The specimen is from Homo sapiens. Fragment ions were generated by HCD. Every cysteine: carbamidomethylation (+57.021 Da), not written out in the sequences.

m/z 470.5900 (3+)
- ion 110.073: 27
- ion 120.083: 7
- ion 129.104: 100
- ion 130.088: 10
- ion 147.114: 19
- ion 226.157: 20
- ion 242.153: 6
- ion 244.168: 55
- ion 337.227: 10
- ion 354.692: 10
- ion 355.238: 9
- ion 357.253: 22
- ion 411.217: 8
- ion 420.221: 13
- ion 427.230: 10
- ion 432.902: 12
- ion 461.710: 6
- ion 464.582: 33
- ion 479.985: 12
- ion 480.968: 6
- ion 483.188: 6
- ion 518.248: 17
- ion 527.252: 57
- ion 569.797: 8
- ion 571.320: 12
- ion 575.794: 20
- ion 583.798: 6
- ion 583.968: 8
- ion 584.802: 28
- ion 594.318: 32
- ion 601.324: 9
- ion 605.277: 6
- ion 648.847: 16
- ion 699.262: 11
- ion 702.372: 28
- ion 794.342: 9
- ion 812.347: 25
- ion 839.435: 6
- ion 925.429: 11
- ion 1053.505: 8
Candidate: IKLSEHTEDLPK
Match confidence: highly likely
Mods: none
Chemical formula: C62H104N16O21
Monoisotopic mass: 1408.7562 Da
Precursor mass error: -5.7 ppm
Backbone bonds with an ion: 8 of 11
Neutral mass: 1408.748 Da
Order not shown by the fragments: L3-E5, E8-D9
Peak assignments:
110.07: imm H
129.10: y1-H2O
130.09: y1-NH3
147.11: y1
226.16: y2-H2O
244.17: y2
357.25: y3
411.22: y7-H2O 2+
420.22: y7 2+
432.90: y11 3+
483.19: HTED internal
575.79: y10-H2O 2+
584.80: y10 2+
601.32: y5
648.85: y11 2+
702.37: y6
839.44: y7